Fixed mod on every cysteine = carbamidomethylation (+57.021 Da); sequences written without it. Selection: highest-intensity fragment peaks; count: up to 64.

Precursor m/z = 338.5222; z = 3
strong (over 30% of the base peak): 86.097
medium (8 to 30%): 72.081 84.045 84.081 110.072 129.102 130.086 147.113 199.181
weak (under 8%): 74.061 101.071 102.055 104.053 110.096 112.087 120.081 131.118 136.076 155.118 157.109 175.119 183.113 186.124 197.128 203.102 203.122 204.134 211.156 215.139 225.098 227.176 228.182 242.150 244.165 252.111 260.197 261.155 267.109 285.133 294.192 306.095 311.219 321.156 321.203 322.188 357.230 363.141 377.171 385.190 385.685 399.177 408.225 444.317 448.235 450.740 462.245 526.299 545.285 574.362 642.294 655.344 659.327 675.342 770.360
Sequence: ILQNHFGGK (99%)
Mods: none | Formula: C46H72N14O12 | Intensity explained: 66% | Backbone bonds with an ion: 8 of 8 | Protein match: Interferon-induced protein 44 (IFI44, Q8TCB0) | Order not shown by the fragments: none
Peak annotations: y1 = 147.113; y1^2 = 74.061; y2 = 204.134; y3 = 261.155; y4 = 408.225; y5 = 545.285; y6 = 659.327; y8^2 = 450.740; b2 = 227.176; y1-H2O = 129.102; y1-NH3 = 130.086; y2-H2O = 186.124; y6-NH3 = 642.294; y7-NH3 = 770.360; y7-NH3^2 = 385.685; a2 = 199.181; internal LQ = 242.150; internal NH = 252.111; internal HF = 285.133; internal NHF = 399.177; imm Q-NH3 = 84.045; imm K-NH3 = 84.081; imm L/I = 86.097; imm Q = 101.071; imm H = 110.072; imm F = 120.081

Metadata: The sample derives from Homo sapiens. Experimental condition: material: high-grade serous ovarian tumour tissue; clinical group: high-grade serous ovarian cancer. Digested with trypsin. Acquired with HCD fragmentation.